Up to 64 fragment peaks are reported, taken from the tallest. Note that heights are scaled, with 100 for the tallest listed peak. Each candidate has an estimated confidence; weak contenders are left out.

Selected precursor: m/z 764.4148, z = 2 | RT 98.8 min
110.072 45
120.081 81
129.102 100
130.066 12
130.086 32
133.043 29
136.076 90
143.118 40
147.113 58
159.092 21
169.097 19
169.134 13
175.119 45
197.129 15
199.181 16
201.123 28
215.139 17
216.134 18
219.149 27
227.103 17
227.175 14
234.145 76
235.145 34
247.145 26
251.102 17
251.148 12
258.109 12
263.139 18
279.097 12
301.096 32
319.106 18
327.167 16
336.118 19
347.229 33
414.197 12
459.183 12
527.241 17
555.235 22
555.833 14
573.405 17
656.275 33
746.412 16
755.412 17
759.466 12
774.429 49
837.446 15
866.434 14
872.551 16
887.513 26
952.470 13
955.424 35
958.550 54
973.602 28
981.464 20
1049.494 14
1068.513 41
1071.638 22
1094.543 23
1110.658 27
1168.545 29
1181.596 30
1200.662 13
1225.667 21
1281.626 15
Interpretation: ASC(+57.02)VHTLADLLLSK (high, 99%)
PTMs: carbamidomethylation on C3
Elemental formula: C66H114N18O21S
Calculated mass: 1526.8127 Da
Mass error: +1.6 ppm
Intensity explained: 43%
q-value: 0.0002
Taxon: Tenebrio molitor
Stretches of unproven order: A1-C3, A8-D9
Explained peaks:
110.072 45 immonium H
120.081 81 n/a
129.102 100 y1-H2O
130.066 12 n/a
130.086 32 y1-NH3
133.043 29 immonium C(cam)
136.076 90 n/a
143.118 40 n/a
147.113 58 y1
159.092 21 n/a
169.097 19 n/a
169.134 13 n/a
175.119 45 n/a
197.129 15 n/a
199.181 16 n/a
201.123 28 n/a
215.139 17 n/a
216.134 18 y2-H2O
219.149 27 n/a
227.103 17 n/a
227.175 14 n/a
234.145 76 y2
235.145 34 n/a
247.145 26 n/a
251.102 17 n/a
251.148 12 n/a
258.109 12 n/a
263.139 18 n/a
279.097 12 n/a
301.096 32 b3-H2O
319.106 18 b3
327.167 16 n/a
336.118 19 n/a
347.229 33 y3
414.197 12 n/a
459.183 12 n/a
527.241 17 a5
555.235 22 b5
555.833 14 y10^2
573.405 17 y5
656.275 33 b6
746.412 16 n/a
755.412 17 parent-H2O^2
759.466 12 y7
774.429 49 n/a
837.446 15 n/a
866.434 14 n/a
872.551 16 y8
887.513 26 n/a
952.470 13 n/a
955.424 35 b9
958.550 54 n/a
973.602 28 y9
981.464 20 n/a
1049.494 14 n/a
1068.513 41 b10
1071.638 22 n/a
1094.543 23 n/a
1110.658 27 y10
1168.545 29 n/a
1181.596 30 b11
1200.662 13 n/a
1225.667 21 n/a
1281.626 15 n/a
Likely also present: SNQEIAIGGWTVVR, charge 2, m/z 765.41; its peaks: y1 175.12, b4 459.18, y7 774.43, y8 887.51, y9 958.55, y10 1071.64

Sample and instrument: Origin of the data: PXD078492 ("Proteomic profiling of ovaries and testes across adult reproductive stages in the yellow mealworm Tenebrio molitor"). The biological source of the sample is Tenebrio molitor. Sample conditions: material: ovary; time: 1 days post-eclosion. The proteins were cleaved with trypsin. Spectra from Q Exactive HF, fragmentation method HCD.